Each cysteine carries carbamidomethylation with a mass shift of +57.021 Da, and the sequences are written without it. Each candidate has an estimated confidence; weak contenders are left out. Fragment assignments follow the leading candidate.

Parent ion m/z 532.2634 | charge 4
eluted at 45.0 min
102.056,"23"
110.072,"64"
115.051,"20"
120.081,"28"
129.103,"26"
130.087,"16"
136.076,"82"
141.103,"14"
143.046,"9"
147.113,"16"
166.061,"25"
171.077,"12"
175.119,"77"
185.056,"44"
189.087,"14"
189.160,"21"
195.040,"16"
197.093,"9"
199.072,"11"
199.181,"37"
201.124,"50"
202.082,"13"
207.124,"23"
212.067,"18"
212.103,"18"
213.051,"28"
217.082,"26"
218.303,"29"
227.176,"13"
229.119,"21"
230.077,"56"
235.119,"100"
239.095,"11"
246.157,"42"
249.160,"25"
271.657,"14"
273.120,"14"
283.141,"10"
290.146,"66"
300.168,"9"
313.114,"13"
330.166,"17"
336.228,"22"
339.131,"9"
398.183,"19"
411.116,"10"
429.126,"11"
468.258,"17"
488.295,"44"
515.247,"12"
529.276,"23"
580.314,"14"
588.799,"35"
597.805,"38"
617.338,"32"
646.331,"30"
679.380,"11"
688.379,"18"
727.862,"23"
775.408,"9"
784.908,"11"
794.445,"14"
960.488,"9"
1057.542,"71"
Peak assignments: 102.056 -> Imm-E; 110.072 -> Imm-H; 136.076 -> Imm-Y; 175.119 -> y(1); 189.087 -> internal TD-CO; 199.072 -> internal TD-H2O; 199.181 -> internal LI-CO; 201.124 -> internal DL-CO; 202.082 -> a(2); 207.124 -> internal PH-CO; 212.067 -> b(2)-H2O; 212.103 -> internal PN; 213.051 -> b(2)-NH3; 217.082 -> internal TD; 227.176 -> internal LI; 229.119 -> internal DL; 230.077 -> b(2); 235.119 -> internal PH; 246.157 -> y(2); 273.120 -> internal NAS; 283.141 -> internal PNA; 300.168 -> y(4)-H2O^2+; 313.114 -> b(3)-H2O; 330.166 -> internal TDL; 398.183 -> internal YPH; 429.126 -> b(4)-NH3; 488.295 -> y(3); 529.276 -> y(9)^2+; 588.799 -> y(10)-H2O^2+; 597.805 -> y(10)^2+; 617.338 -> y(4); 646.331 -> y(11)^2+; 688.379 -> y(5); 727.862 -> y(12)^2+; 775.408 -> y(6); 960.488 -> y(8); 1057.542 -> y(9)
Leading candidate: DNTDLIYPHPNASAEK(+114.04)AR (confidence 99%)
Modified residues: a diglycine remnant of ubiquitin on K16
Precursor error: +2.7 ppm
Explained intensity: 69%
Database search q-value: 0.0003
Protein match: TBC1 domain family member 2B (TBC1D2B, Q9UPU7)
Location: 169-186
Organism: Homo sapiens
Observed mass: 2125.024 Da
Residues whose order the peaks leave open: D1-N2, T3-I6, N11-A12

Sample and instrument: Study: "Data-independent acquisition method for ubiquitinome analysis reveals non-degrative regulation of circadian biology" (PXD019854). Sample from Homo sapiens. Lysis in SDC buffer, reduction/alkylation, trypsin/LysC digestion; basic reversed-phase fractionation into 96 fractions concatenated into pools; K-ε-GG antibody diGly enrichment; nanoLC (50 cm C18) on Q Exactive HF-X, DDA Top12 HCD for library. The sample: strain: U2OS; material: cells; treatment: MG132 (proteasome inhibitor); dose: 10 µM; time: 4 h; medium: DMEM with 10% fetal bovine serum; extract: diGly (K-ε-GG) antibody enrichment; fraction: pool P2. Enzymatic digestion was performed using trypsin. The peptide ions were fragmented by HCD.